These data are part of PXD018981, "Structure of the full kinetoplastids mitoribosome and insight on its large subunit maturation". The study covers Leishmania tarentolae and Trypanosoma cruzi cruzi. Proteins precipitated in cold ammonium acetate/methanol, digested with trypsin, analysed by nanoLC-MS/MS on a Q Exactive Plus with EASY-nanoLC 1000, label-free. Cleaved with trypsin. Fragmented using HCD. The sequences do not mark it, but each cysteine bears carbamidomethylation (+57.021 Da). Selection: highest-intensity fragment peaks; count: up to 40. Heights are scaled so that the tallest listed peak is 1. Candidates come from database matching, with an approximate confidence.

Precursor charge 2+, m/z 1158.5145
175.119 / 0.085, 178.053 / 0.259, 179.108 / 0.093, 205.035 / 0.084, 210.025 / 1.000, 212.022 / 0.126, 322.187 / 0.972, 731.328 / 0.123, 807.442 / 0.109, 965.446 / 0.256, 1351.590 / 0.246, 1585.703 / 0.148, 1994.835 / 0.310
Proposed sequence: RMQWEPSSSFDCLAPSDFR [uncertain, 60%]; else something else [uncertain, 40%]
Observed mass: 2315.014 Da
Explained peaks: y2 (322.187), b17 (1994.835), y8 (965.446), b11 (1351.590), y14 (1585.703), b5 (731.328), y1 (175.119)